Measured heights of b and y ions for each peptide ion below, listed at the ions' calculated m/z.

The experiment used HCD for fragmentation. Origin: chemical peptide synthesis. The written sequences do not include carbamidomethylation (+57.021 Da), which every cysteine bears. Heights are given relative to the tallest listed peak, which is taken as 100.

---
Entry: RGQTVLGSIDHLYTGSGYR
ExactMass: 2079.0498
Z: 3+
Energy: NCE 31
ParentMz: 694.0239
mzs: [175.1190, 328.1979, 356.7086, 400.2247, 443.2361, 527.2593, 539.2573, 542.3045, 582.8096, 584.7727, 639.3517, 640.3049, 641.3148, 655.3886, 684.8307, 712.4100, 720.8834, 769.8835, 771.4072, 799.4421, 799.9179, 803.3682, 871.9446, 912.5261, 916.4523, 933.9709, 953.4763, 962.4816, 1027.5531, 1053.5112, 1164.6119, 1168.5382]
intensities: [23, 2, 3, 2, 3, 29, 18, 14, 78, 7, 37, 42, 15, 8, 7, 8, 13, 6, 5, 14, 2, 100, 5, 10, 48, 5, 2, 3, 64, 9, 3, 7]
ann: ["y1", "b6^2", "b7^2", "b8^2", "b4", "y9^2", "y5", "b5", "b11^2", "y10^2", "b12^2", "y6", "y11^2", "b6", "y12^2", "b7", "b13^2", "y14^2", "b14^2", "b8", "b15^2", "y7", "b17^2", "b9", "y8", "y17^2", "b18^2", "y18^2", "b10", "y9", "b11", "y10"]

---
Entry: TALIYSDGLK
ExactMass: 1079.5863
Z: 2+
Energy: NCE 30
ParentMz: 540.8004
mzs: [147.1128, 173.0921, 260.1969, 286.1761, 317.2183, 398.2160, 399.2602, 432.2453, 454.7580, 519.2773, 682.3406, 795.4247, 908.5088, 979.5459]
intensities: [3, 60, 2, 41, 13, 2, 3, 5, 1, 17, 100, 66, 55, 5]
ann: ["y1", "b2", "y2", "b3", "y3", "y7^2", "b4", "y4", "y8^2", "y5", "y6", "y7", "y8", "y9"]

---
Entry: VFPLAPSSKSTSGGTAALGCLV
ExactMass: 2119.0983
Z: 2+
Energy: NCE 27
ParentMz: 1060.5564
mzs: [247.1441, 344.1969, 528.3181, 561.3065, 632.3436, 780.4069, 796.9011, 836.9489, 937.4880, 1559.8064, 1592.7948]
intensities: [14, 15, 62, 17, 14, 17, 23, 14, 100, 12, 56]
ann: ["b2", "b3", "b5", "y5", "y6", "b17^2", "y17^2", "b18^2", "y20^2", "b17", "y17"]

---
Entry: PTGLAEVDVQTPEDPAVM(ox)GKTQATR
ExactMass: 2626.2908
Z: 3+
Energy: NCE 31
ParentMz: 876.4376
mzs: [175.1190, 199.1077, 256.1292, 276.1666, 347.2037, 369.2133, 381.2169, 440.2504, 454.7346, 475.2623, 504.2688, 539.7873, 569.2930, 576.3100, 588.3137, 645.8271, 668.3614, 710.3484, 758.8749, 761.4265, 783.3883, 809.3987, 873.4280, 882.4567, 908.4619, 922.9622, 980.4756, 1007.5302, 1010.5153, 1030.0099, 1078.5674, 1094.5311, 1130.0497, 1175.6201, 1215.1025, 1290.6471, 1516.7424, 1617.7900]
intensities: [8, 16, 23, 3, 7, 28, 3, 19, 9, 5, 10, 4, 35, 19, 100, 9, 21, 3, 62, 24, 37, 29, 13, 19, 26, 14, 24, 10, 12, 10, 6, 15, 13, 46, 4, 5, 24, 7]
ann: ["y1", "b2", "b3", "y2", "y3", "b4", "y7^2", "b5", "y8^2", "y4", "y9^2", "y10^2", "b6", "y5", "y11^2", "y12^2", "b7", "y13^2", "y14^2", "y7", "b8", "y15^2", "y16^2", "b9", "y8", "y17^2", "y18^2", "y9", "b10", "y19^2", "y10", "y20^2", "y21^2", "y11", "y23^2", "y12", "y14", "y15"]

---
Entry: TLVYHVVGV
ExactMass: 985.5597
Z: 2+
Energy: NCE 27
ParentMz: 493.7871
mzs: [118.0863, 175.1077, 215.1390, 274.1761, 307.6685, 314.2074, 357.2027, 373.2445, 386.7213, 406.7369, 435.2476, 443.2633, 510.3035, 614.3297, 673.3668, 713.3981, 772.4352, 812.4665, 869.4880, 885.5193]
intensities: [12, 33, 79, 4, 2, 8, 6, 2, 5, 1, 1, 3, 13, 12, 31, 23, 100, 25, 11, 6]
ann: ["y1", "y2", "b2", "y3", "b5^2", "b3", "b6^2", "y4", "y7^2", "b7^2", "b8^2", "y8^2", "y5", "b5", "y6", "b6", "y7", "b7", "b8", "y8"]

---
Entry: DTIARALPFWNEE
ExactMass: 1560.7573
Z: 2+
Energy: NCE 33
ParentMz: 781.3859
mzs: [148.0604, 217.0819, 277.1030, 314.6743, 330.1660, 371.2163, 391.1460, 401.2031, 419.7427, 493.2769, 557.3042, 577.2253, 586.3166, 628.3413, 643.3380, 707.8593, 724.2937, 741.4254, 821.3464, 838.4781, 934.4305, 985.5466, 1161.5687, 1171.6259, 1232.6058, 1285.6688, 1345.6899, 1414.7114]
intensities: [5, 4, 6, 1, 2, 1, 10, 1, 5, 1, 10, 8, 4, 18, 3, 5, 1, 100, 20, 3, 1, 42, 2, 19, 3, 11, 1, 1]
ann: ["y1", "b2", "y2", "b6^2", "b3", "b7^2", "y3", "b4", "b8^2", "b9^2", "b5", "y4", "b10^2", "b6", "b11^2", "b12^2", "y5", "b7", "y6", "b8", "y7", "b9", "y9", "b10", "y10", "b11", "y11", "b12"]

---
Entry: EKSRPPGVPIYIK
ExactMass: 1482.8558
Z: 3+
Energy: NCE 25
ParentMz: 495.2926
mzs: [147.1128, 258.1448, 260.1969, 317.2021, 345.1768, 366.7364, 376.7061, 423.2602, 426.2403, 443.7735, 474.7667, 492.2999, 501.2780, 531.3087, 536.3442, 570.3504, 612.8404, 613.8664, 633.3970, 669.3824, 677.9139, 732.4655, 752.4050, 789.4869, 851.4734, 886.5397, 983.5924, 1061.6102, 1224.6736]
intensities: [23, 1, 8, 71, 1, 1, 1, 8, 4, 1, 2, 10, 1, 9, 4, 9, 15, 100, 62, 6, 4, 1, 1, 2, 5, 2, 2, 1, 1]
ann: ["y1", "b2", "y2", "y5^2", "b3", "y6^2", "b7^2", "y3", "b8^2", "y8^2", "b9^2", "y9^2", "b4", "b10^2", "y4", "y10^2", "b11^2", "y11^2", "y5", "b12^2", "y12^2", "y6", "b7", "y7", "b8", "y8", "y9", "b10", "b11"]

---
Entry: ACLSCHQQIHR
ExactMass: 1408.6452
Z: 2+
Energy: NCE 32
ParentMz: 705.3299
mzs: [175.1190, 232.0750, 312.1779, 533.2540, 669.8113, 681.3791, 818.4380, 1065.5007]
intensities: [68, 76, 38, 59, 39, 54, 56, 100]
ann: ["y1", "b2", "y2", "y8^2", "y10^2", "y5", "y6", "y8"]

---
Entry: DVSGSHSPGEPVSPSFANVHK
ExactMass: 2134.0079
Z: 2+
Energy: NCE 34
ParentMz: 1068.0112
mzs: [147.1128, 215.1026, 284.1717, 359.1561, 383.2401, 497.2831, 568.3202, 583.2471, 670.2791, 715.3886, 899.4734, 953.3959, 986.5054, 1149.5171, 1182.6266, 1236.5491, 1465.7434]
intensities: [4, 7, 48, 6, 10, 11, 12, 51, 100, 7, 47, 43, 24, 10, 51, 10, 28]
ann: ["y1", "b2", "y2", "b4", "y3", "y4", "y5", "b6", "b7", "y6", "y8", "b10", "y9", "b12", "y11", "b13", "y14"]